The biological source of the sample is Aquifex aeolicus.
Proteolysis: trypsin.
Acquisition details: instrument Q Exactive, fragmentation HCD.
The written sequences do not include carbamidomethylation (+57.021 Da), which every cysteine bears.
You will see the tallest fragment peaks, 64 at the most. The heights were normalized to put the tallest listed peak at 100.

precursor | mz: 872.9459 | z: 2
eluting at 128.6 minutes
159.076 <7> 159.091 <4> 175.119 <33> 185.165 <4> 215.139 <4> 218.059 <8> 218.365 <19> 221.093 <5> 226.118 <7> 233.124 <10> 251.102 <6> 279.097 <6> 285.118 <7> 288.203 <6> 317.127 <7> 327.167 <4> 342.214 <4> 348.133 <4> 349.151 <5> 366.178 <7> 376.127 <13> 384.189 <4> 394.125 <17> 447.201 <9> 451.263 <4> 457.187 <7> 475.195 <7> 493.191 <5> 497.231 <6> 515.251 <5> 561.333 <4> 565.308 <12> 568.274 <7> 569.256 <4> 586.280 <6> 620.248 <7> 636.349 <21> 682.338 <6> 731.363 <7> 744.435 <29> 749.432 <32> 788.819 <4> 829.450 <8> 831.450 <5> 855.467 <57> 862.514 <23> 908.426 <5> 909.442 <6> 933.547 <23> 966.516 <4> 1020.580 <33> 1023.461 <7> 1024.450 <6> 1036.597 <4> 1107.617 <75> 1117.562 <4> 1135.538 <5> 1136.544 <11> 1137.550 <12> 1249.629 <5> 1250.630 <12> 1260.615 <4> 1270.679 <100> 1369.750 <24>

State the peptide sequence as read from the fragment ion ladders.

Precursor m/z 872.9459 at 2+ works out to 1743.877 Da neutral mass.

With water plus a proton (19.018) as the starting point, the y ladder from the C-terminus reads:
y1 175.119: +156.101 = R
y2 288.203: +113.084 = L/I
y3 451.263: +163.060 = Y
y4 565.308: +114.045 = N
y5 636.349: +71.041 = A
y6 749.432: +113.083 = L/I
y7 862.514: +113.082 = L/I
y8 933.547: +71.033 = A
y9 1020.580: +87.033 = S
y10 1107.617: +87.037 = S
y11 1270.679: +163.062 = Y
y12 1369.750: +99.071 = V
The gap from the last y ion to the whole peptide (MH+) is 375.13, which corresponds to residues left unassigned

b series, N-terminal end first, starting from the mass of a proton (1.007):
b2 159.076: +158.069 = a gap (could be A + S, or G + T, in either order)
b4 376.127: +217.051 = a gap (could be C(+57.02) + G, in either order)
b5 475.195: +99.068 = V

That gives (158.069 Da)(217.051 Da)VYSSALLANYLR; these steps do not settle the rest. I and L are not distinguished.

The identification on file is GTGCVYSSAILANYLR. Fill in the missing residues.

GT weighs 158.069, for the gap of 158.069.
GC[Carbamidomethyl] weighs 217.052, for the gap of 217.051.
The peptide's calculated mass is 1743.861 Da.

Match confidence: 0.90
Peak assignments:
* 159.076 = b2
* 175.119 = y1
* 218.059 = int GC
* 251.102 = int YS
* 288.203 = y2
* 317.127 = int GCV
* 348.133 = a4
* 349.151 = int ANY
* 376.127 = b4
* 447.201 = a5
* 451.263 = y3
* 457.187 = b5-H2O
* 475.195 = b5
* 565.308 = y4
* 620.248 = b6-H2O
* 636.349 = y5
* 749.432 = y6
* 862.514 = y7
* 933.547 = y8
* 1020.580 = y9
* 1107.617 = y10
* 1270.679 = y11
* 1369.750 = y12